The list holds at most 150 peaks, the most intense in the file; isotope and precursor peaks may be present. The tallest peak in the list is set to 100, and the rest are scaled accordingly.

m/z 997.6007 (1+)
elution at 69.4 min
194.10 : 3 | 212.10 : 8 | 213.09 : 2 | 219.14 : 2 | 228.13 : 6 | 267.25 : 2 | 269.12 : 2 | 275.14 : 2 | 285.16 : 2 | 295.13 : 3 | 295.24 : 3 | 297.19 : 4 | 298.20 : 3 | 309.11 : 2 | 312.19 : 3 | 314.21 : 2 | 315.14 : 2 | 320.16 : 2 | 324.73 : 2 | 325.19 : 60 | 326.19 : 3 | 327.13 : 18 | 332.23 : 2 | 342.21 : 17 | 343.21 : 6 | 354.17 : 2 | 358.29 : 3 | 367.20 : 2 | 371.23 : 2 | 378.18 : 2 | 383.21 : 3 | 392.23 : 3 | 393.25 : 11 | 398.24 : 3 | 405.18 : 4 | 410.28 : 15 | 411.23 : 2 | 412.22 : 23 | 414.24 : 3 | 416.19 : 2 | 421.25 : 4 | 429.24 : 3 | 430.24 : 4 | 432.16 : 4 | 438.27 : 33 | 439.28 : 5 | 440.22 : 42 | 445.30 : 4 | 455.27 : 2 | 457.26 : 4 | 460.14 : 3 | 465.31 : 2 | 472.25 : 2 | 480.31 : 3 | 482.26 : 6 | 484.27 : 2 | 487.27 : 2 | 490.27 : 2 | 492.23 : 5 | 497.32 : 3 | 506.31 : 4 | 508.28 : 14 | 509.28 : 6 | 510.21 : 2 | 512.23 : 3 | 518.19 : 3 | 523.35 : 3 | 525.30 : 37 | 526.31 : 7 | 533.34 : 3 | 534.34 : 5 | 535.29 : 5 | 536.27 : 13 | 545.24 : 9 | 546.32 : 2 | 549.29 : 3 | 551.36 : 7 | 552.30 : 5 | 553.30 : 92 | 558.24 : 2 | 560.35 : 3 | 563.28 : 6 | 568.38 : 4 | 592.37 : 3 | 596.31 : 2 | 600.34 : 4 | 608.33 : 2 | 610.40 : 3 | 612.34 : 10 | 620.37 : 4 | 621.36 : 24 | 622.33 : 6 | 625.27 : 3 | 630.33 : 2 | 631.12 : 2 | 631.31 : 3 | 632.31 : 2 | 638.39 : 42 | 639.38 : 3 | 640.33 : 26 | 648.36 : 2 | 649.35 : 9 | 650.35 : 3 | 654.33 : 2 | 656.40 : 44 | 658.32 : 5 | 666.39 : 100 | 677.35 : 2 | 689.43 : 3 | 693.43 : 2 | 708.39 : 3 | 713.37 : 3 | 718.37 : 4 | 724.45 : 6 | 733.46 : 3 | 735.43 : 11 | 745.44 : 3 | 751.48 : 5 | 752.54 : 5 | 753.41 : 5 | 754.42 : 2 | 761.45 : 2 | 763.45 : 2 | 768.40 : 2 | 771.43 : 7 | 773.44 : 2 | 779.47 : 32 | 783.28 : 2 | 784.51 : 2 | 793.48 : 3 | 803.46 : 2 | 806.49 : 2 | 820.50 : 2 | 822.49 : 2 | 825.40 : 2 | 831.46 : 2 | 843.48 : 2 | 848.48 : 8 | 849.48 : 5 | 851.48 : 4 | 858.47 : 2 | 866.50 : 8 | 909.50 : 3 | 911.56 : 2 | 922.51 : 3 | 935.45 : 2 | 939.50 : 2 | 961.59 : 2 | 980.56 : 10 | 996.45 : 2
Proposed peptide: LIDPNILSL [99%]
Modifications: none; Chemical formula: C46H80N10O14; Calculated mass: 996.5855 Da; Precursor error: +7.9 ppm; Cleavages seen: 6 of 8; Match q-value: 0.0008; Protein match: Kinesin-like protein KIF1A (KIF1A, Q12756); Protein positions: 1212-1220; Species: Homo sapiens
Peaks accounted for: 212.10 internal PN, 228.13 internal NI, 314.21 a(3), 325.19 internal PNI, 326.19 internal PNI 13C, 327.13 internal DPN, 332.23 y(3), 342.21 b(3), 421.25 b(4)-H2O, 438.27 internal PNIL, 439.28 internal PNIL 13C, 440.22 internal IDPN, 445.30 y(4), 525.30 a(5), 526.31 a(5) 13C, 535.29 b(5)-H2O, 536.27 b(5)-NH3, 553.30 b(5), 638.39 y(6)-H2O, 639.38 y(6)-NH3, 648.36 b(6)-H2O, 649.35 b(6)-NH3, 650.35 b(6)-NH3 13C, 656.40 y(6), 666.39 b(6), 753.41 y(7)-H2O, 754.42 y(7)-H2O 13C, 761.45 b(7)-H2O, 771.43 y(7), 779.47 b(7), 848.48 b(8)-H2O, 849.48 b(8)-H2O 13C, 866.50 b(8), 980.56 precursor-NH3

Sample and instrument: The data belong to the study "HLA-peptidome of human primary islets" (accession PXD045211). Biological source: Homo sapiens. Digestion: none; peptides measured without protease treatment. Note that the instrument was timsTOF SCP.